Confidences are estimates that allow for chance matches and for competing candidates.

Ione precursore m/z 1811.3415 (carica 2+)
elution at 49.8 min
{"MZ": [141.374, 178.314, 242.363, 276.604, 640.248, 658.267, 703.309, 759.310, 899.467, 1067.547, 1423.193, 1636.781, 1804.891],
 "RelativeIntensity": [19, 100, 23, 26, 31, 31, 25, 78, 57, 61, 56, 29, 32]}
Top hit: [+42.0106]-STDAASTTPAASEAPATASSPAPAADNTPAPAAAAAADNK
Confidence in the match: 0.60
Alternative assignments: n/a
Interpreted peaks: 658.27 is b7-H2O, 759.31 is b8-H2O, 899.47 is y10, 1067.55 is y12, 1423.19 is y32++, 1636.78 is y18, 1804.89 is y20

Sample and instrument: The study's record names Yarrowia lipolytica and Rhodotorula toruloides. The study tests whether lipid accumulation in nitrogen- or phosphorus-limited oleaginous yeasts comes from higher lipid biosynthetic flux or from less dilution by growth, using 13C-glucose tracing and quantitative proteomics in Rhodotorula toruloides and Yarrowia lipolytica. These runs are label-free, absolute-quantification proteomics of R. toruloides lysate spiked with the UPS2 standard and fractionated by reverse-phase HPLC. Sample details: strain: IFO0880; material: cells; method: label-free data-dependent acquisition, Orbitrap Fusion Lumos. The proteins were cleaved with trypsin. Precursor fragmentation: HCD.